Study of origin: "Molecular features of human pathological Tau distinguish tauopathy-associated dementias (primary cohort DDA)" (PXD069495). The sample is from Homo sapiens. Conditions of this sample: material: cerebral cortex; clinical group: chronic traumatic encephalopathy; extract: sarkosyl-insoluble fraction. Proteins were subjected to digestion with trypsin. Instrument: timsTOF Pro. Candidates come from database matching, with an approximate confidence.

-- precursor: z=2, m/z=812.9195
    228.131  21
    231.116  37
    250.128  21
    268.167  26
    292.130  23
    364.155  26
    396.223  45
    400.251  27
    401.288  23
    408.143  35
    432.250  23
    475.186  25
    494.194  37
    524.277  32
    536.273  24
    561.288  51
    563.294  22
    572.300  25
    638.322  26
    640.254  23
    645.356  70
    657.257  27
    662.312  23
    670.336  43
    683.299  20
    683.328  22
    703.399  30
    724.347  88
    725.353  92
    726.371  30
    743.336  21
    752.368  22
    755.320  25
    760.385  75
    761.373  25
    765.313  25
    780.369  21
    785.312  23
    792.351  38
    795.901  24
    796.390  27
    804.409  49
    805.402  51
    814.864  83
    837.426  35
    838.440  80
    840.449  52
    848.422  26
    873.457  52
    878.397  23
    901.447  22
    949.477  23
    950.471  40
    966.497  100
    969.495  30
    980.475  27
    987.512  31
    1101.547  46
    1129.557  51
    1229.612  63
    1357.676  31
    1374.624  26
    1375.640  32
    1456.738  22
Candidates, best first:
* PAVQQNNLDEDLIR (0.99)
Modified residues: none | Calculated mass: 1623.8216 Da | Matched intensity: 32% | Bonds covered: 9 of 13 | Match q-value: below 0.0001 | Organism: Homo sapiens | Neutral mass: 1623.824 Da | Peptide ends: one end was not made by the enzyme
Matched peaks: 401.288 [y3], 645.356 [y5], 760.385 [y6], 873.457 [y7], 987.512 [y8], 1101.547 [y9], 1229.612 [y10], 1357.676 [y11], 1456.738 [y12], 268.167 [b3], 396.223 [b4], 524.277 [b5], 638.322 [b6], 752.368 [b7], 980.475 [b9], 969.495 [y8-H2O], 670.336 [y11-H2O^2], 848.422 [b8-NH3], 804.409 [p-NH3^2]